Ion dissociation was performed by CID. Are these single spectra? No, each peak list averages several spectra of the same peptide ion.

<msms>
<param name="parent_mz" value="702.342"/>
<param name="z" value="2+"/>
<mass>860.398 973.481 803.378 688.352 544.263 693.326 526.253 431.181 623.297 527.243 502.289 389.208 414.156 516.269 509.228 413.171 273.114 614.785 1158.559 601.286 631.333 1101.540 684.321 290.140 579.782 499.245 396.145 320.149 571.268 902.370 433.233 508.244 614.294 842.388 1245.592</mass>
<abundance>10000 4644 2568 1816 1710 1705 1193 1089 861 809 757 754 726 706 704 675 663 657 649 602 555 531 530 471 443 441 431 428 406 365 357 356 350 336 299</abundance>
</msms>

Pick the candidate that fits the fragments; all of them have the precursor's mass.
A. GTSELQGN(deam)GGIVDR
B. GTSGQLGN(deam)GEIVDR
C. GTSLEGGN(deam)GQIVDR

Answer: B, GTSGQLGN(deam)GEIVDR.

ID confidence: 99%
Explained peaks: 290.140 -> y_2, 389.208 -> y_3, 502.289 -> y_4, 631.333 -> y_5, 688.352 -> y_6, 803.378 -> y_7, 860.398 -> y_8, 973.481 -> y_9, 1101.540 -> y_10, 1158.559 -> y_11, 579.782 -> y_11 2+, 1245.592 -> y_12, 623.297 -> y_12 2+, 431.181 -> b_5, 544.263 -> b_6, 601.286 -> b_7, 902.370 -> b_10, 273.114 -> y_2-NH3, 842.388 -> y_8-H2O, 571.268 -> y_11-NH3 2+, 614.785 -> y_12-NH3 2+, 413.171 -> b_5-H2O, 414.156 -> b_5-NH3, 526.253 -> b_6-H2O, 527.243 -> b_6-NH3, 516.269 -> a_6, 693.326 -> p-H2O 2+